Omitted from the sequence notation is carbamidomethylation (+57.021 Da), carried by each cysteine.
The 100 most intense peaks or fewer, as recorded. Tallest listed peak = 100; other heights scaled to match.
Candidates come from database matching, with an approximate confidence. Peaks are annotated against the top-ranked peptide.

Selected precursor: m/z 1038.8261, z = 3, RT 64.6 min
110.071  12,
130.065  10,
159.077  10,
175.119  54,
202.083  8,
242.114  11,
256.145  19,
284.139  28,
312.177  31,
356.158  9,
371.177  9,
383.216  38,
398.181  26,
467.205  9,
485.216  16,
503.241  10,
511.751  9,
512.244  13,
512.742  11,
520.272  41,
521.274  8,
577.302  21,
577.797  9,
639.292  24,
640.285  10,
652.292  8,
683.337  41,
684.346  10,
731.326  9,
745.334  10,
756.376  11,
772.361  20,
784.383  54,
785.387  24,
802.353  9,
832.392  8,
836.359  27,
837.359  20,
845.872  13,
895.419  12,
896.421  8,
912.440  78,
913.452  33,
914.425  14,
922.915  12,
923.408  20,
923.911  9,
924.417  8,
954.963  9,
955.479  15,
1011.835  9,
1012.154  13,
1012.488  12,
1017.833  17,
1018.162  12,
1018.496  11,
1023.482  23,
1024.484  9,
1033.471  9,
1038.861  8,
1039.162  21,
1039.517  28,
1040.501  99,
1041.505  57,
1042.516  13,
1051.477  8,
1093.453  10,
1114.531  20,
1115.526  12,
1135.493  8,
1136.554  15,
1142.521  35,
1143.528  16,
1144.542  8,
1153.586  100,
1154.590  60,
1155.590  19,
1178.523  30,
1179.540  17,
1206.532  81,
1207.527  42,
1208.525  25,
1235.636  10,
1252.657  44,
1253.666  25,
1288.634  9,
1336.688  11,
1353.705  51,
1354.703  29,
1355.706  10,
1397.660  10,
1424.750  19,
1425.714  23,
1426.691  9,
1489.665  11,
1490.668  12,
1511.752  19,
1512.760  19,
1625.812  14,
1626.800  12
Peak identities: y1 +R at 175.12, y2 +H at 312.18, y3 +A at 383.22, y4 +H at 520.27, y5 +Y at 683.34, y6 +T at 784.38, y7 +Q at 912.44, y8 +Q at 1040.50, y9 +L at 1153.59, y9 2+ at 577.30, y10 +V at 1252.66, y11 +T at 1353.71, y12 +A at 1424.75, y13 +S at 1511.75, y14 +N at 1625.81, y16 2+ +PW at 954.96, b2 +AS at 159.08, b8 at 836.36, b9 2+ +P at 467.21, b10 +C at 1093.45, b11 +L at 1206.53, b12 2+ +P at 652.29, b13 +W at 1489.67, b13 2+ at 745.33, b14 2+ +N at 802.35, b15 2+ +S at 845.87, y4-NH3 at 503.24, y7-NH3 at 895.42, y8-NH3 at 1023.48, y8-H2O 2+ at 511.75, y8-NH3 2+ at 512.24, y9-NH3 at 1136.55, y10-NH3 at 1235.64, y11-NH3 at 1336.69, b3-H2O at 242.11, b8-CH4SO at 772.36, b11-CH4SO at 1142.52, b17-H2O 2+ at 922.92, b17-NH3 2+ at 923.41, a11 at 1178.52, internal NS at 202.08, internal PW-CO at 256.15, internal PW at 284.14, internal PCL at 371.18, internal PWN at 398.18, internal PWNS at 485.22, imm(H) at 110.07, y8-NH3 2+ isotope at 512.74, y4 isotope at 521.27, y5 isotope at 684.35, y6 isotope at 785.39, b8 isotope at 837.36, y7-NH3 isotope at 896.42, y7 isotope at 913.45, b17-NH3 2+ isotope at 923.91, b17-NH3 2+ 2nd isotope at 924.42, y8-NH3 isotope at 1024.48, y8 isotope at 1041.51, y8 2nd isotope at 1042.52, b11-CH4SO isotope at 1143.53, y9 isotope at 1154.59, y9 2nd isotope at 1155.59, b11 isotope at 1207.53, b11 2nd isotope at 1208.53, y10 isotope at 1253.67, y11 isotope at 1354.70, y11 2nd isotope at 1355.71, b13 isotope at 1490.67, y13 isotope at 1512.76
Proposed peptide: ASTDTM(ox)GRPCLPWNSATVLQQTYHAHR [99%]
Modified residues: oxidation on M6
Calculated monoisotopic mass: 3113.4560 Da
Cleavages seen: 20 of 26
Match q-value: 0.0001
Source protein: Urokinase-type plasminogen activator (PLAU, P00749)
Organism: Homo sapiens
Neutral mass: 3113.456 Da
Residues whose order the peaks leave open: A1-S2, T3-R8

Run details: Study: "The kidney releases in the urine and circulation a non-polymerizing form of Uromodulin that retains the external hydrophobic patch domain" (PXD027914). organism=Homo sapiens. Sample conditions: material: urine; method: Orbitrap Exploris 480, FAIMS 3 compensation voltages, 180 min gradient. The protein sample was treated with trypsin for digestion. MS/MS fragmentation: HCD.